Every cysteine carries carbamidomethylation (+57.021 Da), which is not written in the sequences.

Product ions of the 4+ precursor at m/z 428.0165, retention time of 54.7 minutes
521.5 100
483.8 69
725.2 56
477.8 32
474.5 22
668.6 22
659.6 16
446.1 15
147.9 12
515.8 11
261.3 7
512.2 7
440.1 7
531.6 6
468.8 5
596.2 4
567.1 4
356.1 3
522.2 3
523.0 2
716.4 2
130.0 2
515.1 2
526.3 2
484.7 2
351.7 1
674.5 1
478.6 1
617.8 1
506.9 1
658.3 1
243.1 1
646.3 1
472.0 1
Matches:
1. IVRKAITRPAQTILE, 90%
Mods: none
Formula: C76H137N23O21
Calculated monoisotopic mass: 1708.0359 Da
Error: +0.6 ppm
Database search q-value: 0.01
From protein: Heat shock protein 60, mitochondrial (hsp60, Q09864)
Location: 474-488
Interpreted peaks: {"130.0": "y1-H2O", "147.9": "y1", "261.3": "y2", "356.1": "y3-H2O", "446.1": "b12^3", "483.8": "b13^3", "521.5": "b14^3", "659.6": "b12-H2O^2", "668.6": "b12^2", "725.2": "b13^2"}

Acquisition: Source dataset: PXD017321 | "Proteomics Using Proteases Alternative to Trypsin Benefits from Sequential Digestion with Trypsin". Organism: Schizosaccharomyces pombe OY26. Experimental condition: strain: oy26; material: whole cell lysate; extract: in-gel digest with GluC. Digest: Glu-C. Which instrument and fragmentation? LTQ Orbitrap Elite and CID. Expect fragment mass errors of up to 0.5 m/z.